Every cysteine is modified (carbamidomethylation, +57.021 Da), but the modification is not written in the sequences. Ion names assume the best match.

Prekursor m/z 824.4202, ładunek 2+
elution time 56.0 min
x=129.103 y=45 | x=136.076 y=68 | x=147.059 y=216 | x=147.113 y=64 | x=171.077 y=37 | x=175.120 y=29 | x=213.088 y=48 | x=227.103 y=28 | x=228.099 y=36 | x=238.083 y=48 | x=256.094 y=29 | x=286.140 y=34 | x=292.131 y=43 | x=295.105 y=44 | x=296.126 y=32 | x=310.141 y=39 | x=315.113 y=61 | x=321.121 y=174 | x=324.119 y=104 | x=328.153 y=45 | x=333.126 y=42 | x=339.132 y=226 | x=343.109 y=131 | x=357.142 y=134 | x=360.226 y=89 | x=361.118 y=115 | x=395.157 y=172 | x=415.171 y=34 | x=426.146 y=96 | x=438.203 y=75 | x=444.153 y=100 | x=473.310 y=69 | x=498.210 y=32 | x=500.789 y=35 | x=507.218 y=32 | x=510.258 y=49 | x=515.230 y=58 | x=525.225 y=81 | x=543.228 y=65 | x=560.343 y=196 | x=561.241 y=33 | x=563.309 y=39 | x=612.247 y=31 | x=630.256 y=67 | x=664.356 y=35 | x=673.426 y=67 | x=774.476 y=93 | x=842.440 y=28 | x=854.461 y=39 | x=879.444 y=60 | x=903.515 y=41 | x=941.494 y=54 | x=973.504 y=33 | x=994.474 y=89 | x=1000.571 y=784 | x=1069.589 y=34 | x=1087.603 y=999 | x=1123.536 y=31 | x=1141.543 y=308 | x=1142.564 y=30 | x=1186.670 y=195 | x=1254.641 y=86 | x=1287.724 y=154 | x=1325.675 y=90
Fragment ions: 1087.603 [y10] | 1000.571 [y9] | 560.343 [y5] | 1186.670 [y11] | 1287.724 [y12] | 343.109 [b3-H2O] | 361.118 [b3] | 444.153 [b4-H2O] | 774.476 [y7] | 360.226 [y3] | 473.310 [y4] | 630.256 [b6-H2O] | 673.426 [y6] | 543.228 [b5-H2O] | 147.113 [y1] | 129.103 [y1-H2O] | 328.153 [PET internal] | 333.126 [a3] | 903.515 [y8] | 310.141 [PET-H2O internal] | 500.789 [y9 2+] | 1069.589 [y10-H2O] | 561.241 [b5] | 227.103 [PE internal]
Candidate: E(+14.02)GCTVSPETISLNVK (fairly confident)
Mods: methylation on E1
Theoretical neutral mass: 1646.8185 Da
Precursor error: +4.4 ppm
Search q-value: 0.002
From protein: Dynamin-like GTPase OPA1, mitochondrial (OPA1, O60313)
Species: Homo sapiens
Observed mass: 1646.826 Da

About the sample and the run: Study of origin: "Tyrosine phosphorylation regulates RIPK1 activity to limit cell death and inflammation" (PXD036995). Sampled organism(s): Homo sapiens. Conditions of this sample: strain: HEK293T; material: cells; genotype: overexpression of Flag-tagged human RIPK1; treatment: anti-Flag pull-down of Flag-RIPK1; extract: anti-Flag immunoprecipitate, in-gel tryptic digest. For digestion, trypsin was used. Data were collected with HCD fragmentation on Orbitrap Fusion.